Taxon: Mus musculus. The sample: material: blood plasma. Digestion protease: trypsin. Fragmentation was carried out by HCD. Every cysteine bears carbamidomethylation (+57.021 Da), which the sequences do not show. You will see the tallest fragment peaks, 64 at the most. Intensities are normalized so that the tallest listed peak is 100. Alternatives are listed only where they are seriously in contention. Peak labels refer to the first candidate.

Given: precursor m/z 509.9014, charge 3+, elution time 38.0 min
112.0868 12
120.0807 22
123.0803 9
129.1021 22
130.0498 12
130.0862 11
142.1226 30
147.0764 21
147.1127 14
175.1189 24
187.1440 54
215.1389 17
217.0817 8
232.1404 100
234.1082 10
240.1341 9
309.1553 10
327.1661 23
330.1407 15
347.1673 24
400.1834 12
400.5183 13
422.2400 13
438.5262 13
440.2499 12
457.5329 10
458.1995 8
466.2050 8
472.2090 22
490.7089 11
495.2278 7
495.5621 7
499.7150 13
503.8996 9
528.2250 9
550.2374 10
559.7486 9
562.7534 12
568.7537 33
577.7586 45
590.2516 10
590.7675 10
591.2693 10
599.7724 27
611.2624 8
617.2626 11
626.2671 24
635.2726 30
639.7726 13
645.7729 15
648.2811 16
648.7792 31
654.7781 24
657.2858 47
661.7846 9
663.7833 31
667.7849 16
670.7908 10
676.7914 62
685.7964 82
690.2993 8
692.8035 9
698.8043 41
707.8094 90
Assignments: 175.1189 [y1 +R], 232.1404 [y2 +G], 347.1673 [y3 +D], 499.7150 [y10 2+], 550.2374 [y11 2+ +T], 599.7724 [y12 2+ +V], 400.1834 [y12 3+], 657.2858 [y13 2+ +D], 438.5262 [y13 3+], 707.8094 [y14 2+ +T], 472.2090 [y14 3+], 215.1389 [b2 +IT], 330.1407 [y3-NH3], 490.7089 [y10-H2O 2+], 590.7675 [y12-H2O 2+], 648.2811 [y13-H2O 2+], 698.8043 [y14-H2O 2+], 187.1440 [a2], 503.8996 [precursor-H2O 3+], 217.0817 [int TD], 112.0868 [imm. R-NH3], 400.5183 [y12 3+ isotope], 591.2693 [y12-H2O 2+ isotope]
Proposed sequence: ITDVTSGLLGGEDGR plus a calcium ion in place of two protons (+37.947 Da), site not determined
Conf.: probable, 90%
Alternatives: none found
Protein: Phosphatidylinositol-glycan-specific phospholipase D (Gpld1, O70362)
Location: 740-754
Protein's organism: Mus musculus
Observed mass: 1526.682 Da